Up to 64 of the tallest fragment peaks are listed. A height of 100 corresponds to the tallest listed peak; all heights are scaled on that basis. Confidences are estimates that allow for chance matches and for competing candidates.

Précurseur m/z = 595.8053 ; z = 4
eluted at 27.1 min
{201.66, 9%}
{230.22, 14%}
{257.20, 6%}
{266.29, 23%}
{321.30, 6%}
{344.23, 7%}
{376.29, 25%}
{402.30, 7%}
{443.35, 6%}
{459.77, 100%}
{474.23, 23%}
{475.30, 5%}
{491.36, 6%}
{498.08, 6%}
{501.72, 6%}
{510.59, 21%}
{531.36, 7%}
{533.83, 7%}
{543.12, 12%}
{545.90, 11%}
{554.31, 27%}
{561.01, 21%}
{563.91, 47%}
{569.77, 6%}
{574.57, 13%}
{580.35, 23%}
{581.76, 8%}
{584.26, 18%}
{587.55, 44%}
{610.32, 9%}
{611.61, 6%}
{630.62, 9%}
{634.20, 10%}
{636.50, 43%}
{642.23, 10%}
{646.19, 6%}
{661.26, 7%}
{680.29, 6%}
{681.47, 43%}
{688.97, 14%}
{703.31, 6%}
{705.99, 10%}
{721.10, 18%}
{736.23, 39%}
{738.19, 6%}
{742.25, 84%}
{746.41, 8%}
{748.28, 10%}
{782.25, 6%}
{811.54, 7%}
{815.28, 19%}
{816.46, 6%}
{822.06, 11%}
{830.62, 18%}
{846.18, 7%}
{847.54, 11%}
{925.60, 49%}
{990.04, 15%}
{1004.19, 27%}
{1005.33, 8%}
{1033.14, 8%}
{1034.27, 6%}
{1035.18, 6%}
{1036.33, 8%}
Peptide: (tmt)-EDC(cam)SPADK(tmt)PYIDEARR (prob. 99%)
Modified residues: a TMT 6/10/11-plex tag on the N-terminus, carbamidomethylation on C3 and a TMT 6/10/11-plex tag on K8; Chemical formula: C95[13C]8H164N26[15N]2O34S; Monoisotopic mass: 2379.1895 Da; Explained intensity: 54%; Bonds covered: 11 of 15; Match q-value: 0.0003; Organism: Homo sapiens
Explained peaks: 201.66 -> y3(2+), 266.29 -> y4(2+), 402.30 -> y3, 459.77 -> y9(3+), 474.23 -> b2, 475.30 -> b2 13C, 510.59 -> y8(2+), 634.20 -> b3, 636.50 -> y14(3+), 646.19 -> y5, 681.47 -> b8(2+), 688.97 -> y9(2+), 721.10 -> b4, 736.23 -> b15(3+), 742.25 -> y6-17, 746.41 -> y10(2+), 811.54 -> b10(2+), 830.62 -> y12(2+), 925.60 -> b12(2+), 990.04 -> b13(2+), 1004.19 -> b7, 1005.33 -> b7 13C

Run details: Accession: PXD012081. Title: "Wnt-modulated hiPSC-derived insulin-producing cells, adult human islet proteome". Material from Homo sapiens was analysed. Sample details: run type: fraction series; material: hiPSC-derived pancreatic endocrine cells and adult pancreatic islets (mixed in TMT pool); extract: basic pH reversed-phase peptide fraction. The protease here was trypsin. Acquired on Orbitrap Fusion with CID. The fragment scans are low resolution (about ±0.5 m/z).